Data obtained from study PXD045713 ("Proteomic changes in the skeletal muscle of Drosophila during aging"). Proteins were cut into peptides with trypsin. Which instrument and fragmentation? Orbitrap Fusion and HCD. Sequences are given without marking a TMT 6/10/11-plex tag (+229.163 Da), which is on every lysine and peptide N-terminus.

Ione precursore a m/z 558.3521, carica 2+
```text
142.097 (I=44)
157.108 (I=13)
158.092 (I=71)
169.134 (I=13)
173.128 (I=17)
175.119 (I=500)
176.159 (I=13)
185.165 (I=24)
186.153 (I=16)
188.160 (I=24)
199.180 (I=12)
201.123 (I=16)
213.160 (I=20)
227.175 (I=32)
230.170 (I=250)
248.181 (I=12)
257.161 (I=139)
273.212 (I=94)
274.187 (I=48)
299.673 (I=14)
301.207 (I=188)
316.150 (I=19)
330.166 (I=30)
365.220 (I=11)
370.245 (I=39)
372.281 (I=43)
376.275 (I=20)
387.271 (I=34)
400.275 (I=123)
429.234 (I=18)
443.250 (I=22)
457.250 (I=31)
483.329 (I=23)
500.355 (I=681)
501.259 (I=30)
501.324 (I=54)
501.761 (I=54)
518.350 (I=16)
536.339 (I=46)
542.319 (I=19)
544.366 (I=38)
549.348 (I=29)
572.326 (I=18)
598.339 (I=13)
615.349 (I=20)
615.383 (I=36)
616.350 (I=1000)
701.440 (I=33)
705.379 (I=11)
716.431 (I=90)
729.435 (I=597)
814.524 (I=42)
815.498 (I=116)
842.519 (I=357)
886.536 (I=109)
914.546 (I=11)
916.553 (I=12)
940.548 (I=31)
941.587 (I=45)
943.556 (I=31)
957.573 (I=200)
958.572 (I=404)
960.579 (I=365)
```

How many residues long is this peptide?
Peptide length = 8 residues.

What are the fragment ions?
mz,ion
175.119,y1 +R
274.187,y2 +V
387.271,y3 +L
500.355,y4 +L
615.383,y5 +D
716.431,y6 +T
815.498,y7 +V
301.207,b1 +A
400.275,b2 +V
501.324,b3 +T
616.350,b4 +D
729.435,b5 +L
842.519,b6 +L
941.587,b7 +V
157.108,y1-18
158.092,y1-17
257.161,y2-17
370.245,y3-17
483.329,y4-17
598.339,b4-18
273.212,a1
372.281,a2
701.440,a5
814.524,a6
549.348,p-18(2+)
173.128,VT-28 internal
185.165,LV-28 internal
199.180,LL-28 internal
201.123,VT internal
213.160,LV internal
227.175,LL internal
316.150,VTD internal
330.166,TDL internal
429.234,VTDL internal
443.250,TDLL internal
230.170,tag ion

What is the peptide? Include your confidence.
AVTDLLVR - very strong, 99%